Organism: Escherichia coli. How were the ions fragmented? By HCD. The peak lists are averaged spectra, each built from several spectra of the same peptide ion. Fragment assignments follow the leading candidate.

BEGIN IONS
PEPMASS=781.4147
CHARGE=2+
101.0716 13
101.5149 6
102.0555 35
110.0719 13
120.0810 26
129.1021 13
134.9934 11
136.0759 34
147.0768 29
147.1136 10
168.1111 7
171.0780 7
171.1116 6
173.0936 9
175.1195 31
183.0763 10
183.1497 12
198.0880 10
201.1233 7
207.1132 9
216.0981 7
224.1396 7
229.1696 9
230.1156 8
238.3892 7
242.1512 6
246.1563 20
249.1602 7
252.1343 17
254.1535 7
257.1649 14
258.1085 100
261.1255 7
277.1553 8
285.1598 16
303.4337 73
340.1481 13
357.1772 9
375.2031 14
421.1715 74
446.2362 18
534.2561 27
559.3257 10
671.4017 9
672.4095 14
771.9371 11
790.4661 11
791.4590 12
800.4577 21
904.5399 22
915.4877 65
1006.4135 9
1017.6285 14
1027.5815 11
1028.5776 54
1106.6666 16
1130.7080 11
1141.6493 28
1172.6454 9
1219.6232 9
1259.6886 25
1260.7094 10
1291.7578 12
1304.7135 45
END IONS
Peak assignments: 101.0716 imm(Q), 102.0555 a1, 136.0759 imm(Y), 175.1195 y1, 230.1156 a2, 242.1512 QL internal, 246.1563 y2, 249.1602 YL-CO internal, 258.1085 b2, 277.1553 YL internal, 357.1772 IDQ internal, 375.2031 y3, 421.1715 b3, 446.2362 y4, 534.2561 b4, 559.3257 y5, 672.4095 y6, 800.4577 y7, 915.4877 y8, 1028.5776 y9, 1141.6493 y10, 1304.7135 y11
Top candidate: [Carboxymethyl]-AQYLIDQLLAEAR
Estimated probability: 0.99
Modified residues: carboxymethylation on the N-terminus; Chemical formula: C69H112N18O23; Monoisotopic mass: 1560.8148 Da; Intensity explained: 54%; Cleavages seen: 11 of 12; Taxon: Escherichia coli; Order taken from the database: A1-Q2